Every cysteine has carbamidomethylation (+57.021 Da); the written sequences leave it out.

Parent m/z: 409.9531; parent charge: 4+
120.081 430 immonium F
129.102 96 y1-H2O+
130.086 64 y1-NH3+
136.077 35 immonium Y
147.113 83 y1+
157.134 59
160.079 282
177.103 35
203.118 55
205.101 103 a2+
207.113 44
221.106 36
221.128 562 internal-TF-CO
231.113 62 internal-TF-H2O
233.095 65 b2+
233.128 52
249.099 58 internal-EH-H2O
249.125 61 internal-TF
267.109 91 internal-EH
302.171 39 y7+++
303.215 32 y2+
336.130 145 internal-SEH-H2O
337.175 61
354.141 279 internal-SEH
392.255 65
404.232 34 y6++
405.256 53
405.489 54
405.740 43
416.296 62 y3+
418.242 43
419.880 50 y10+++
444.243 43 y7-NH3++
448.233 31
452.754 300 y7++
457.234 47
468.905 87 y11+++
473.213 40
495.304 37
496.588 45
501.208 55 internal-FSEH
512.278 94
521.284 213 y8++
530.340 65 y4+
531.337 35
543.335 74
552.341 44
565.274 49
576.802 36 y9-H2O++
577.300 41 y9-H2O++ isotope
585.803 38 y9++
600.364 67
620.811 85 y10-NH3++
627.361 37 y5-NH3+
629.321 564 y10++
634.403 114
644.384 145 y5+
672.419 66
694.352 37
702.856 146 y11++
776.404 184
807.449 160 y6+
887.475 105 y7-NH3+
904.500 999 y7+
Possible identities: {"MTFSEHPYNNLRK": 0.99}
Chemical formula: C72H109N21O21S | Error: +0.3 ppm | Explained intensity: 75% | Bonds covered: 11 of 12 | Precursor neutral mass: 1635.783 Da | Residues whose order the peaks leave open: M1-T2

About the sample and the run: The sample under study is from Homo sapiens. The sample: strain: U2OS; treatment: hydroxyurea; time: 2 h; extract: His10-SUMO-2 conjugate purification (denaturing). Digestion was done with trypsin. Fragmentation method: HCD.